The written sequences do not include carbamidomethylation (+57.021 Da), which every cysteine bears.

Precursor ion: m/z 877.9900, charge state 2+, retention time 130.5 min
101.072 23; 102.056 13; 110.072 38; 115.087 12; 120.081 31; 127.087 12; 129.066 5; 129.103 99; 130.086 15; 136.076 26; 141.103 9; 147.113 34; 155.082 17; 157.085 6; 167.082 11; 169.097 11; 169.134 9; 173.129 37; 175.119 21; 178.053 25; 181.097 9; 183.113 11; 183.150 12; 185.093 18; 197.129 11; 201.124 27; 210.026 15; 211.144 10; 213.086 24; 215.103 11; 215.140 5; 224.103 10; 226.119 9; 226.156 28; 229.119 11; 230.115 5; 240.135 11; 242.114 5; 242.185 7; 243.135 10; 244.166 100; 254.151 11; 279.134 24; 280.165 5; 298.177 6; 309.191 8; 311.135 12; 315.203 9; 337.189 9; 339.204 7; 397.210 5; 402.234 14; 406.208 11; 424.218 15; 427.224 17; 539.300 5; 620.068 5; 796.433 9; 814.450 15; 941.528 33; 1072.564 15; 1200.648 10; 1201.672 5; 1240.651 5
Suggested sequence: LSGPSLKMPSLEISAPK
Confidence: confident, 99%
Theoretical neutral mass: 1753.9648 Da
Precursor error: +0.4 ppm
Protein match: Neuroblast differentiation-associated protein AHNAK (AHNAK, Q09666)
Species: Homo sapiens
Measured neutral mass: 1753.965 Da
Peaks accounted for:
101.072 23 [unassigned]; 102.056 13 [imm(E)]; 110.072 38 [unassigned]; 115.087 12 [unassigned]; 120.081 31 [unassigned]; 127.087 12 [unassigned]; 129.066 5 [unassigned]; 129.103 99 [y_1-H2O]; 130.086 15 [y_1-NH3]; 136.076 26 [unassigned]; 141.103 9 [unassigned]; 147.113 34 [y_1]; 155.082 17 [unassigned]; 157.085 6 [unassigned]; 167.082 11 [unassigned]; 169.097 11 [unassigned]; 169.134 9 [unassigned]; 173.129 37 [a_2]; 175.119 21 [unassigned]; 178.053 25 [unassigned]; 181.097 9 [unassigned]; 183.113 11 [b_2-H2O]; 183.150 12 [unassigned]; 185.093 18 [unassigned]; 197.129 11 [unassigned]; 201.124 27 [b_2]; 210.026 15 [unassigned]; 211.144 10 [unassigned]; 213.086 24 [unassigned]; 215.103 11 [unassigned]; 215.140 5 [unassigned]; 224.103 10 [int. SGP-H2O]; 226.119 9 [unassigned]; 226.156 28 [y_2-H2O]; 229.119 11 [unassigned]; 230.115 5 [unassigned]; 240.135 11 [b_3-H2O]; 242.114 5 [int. SGP]; 242.185 7 [unassigned]; 243.135 10 [unassigned]; 244.166 100 [y_2]; 254.151 11 [unassigned]; 279.134 24 [unassigned]; 280.165 5 [unassigned]; 298.177 6 [y_3-NH3]; 309.191 8 [unassigned]; 311.135 12 [unassigned]; 315.203 9 [y_3]; 337.189 9 [b_4-H2O]; 339.204 7 [unassigned]; 397.210 5 [unassigned]; 402.234 14 [y_4]; 406.208 11 [unassigned]; 424.218 15 [b_5-H2O]; 427.224 17 [unassigned]; 539.300 5 [unassigned]; 620.068 5 [unassigned]; 796.433 9 [b_8-H2O]; 814.450 15 [b_8]; 941.528 33 [y_9]; 1072.564 15 [y_10]; 1200.648 10 [y_11]; 1201.672 5 [unassigned]; 1240.651 5 [b_12]

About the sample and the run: Sample: Homo sapiens. Recorded for this sample: material: peripheral blood mononuclear cells; treatment: untreated control; extract: nuclear proteins; method: Q Exactive LC-MS/MS. Protein cleavage by trypsin. Fragmentation | HCD.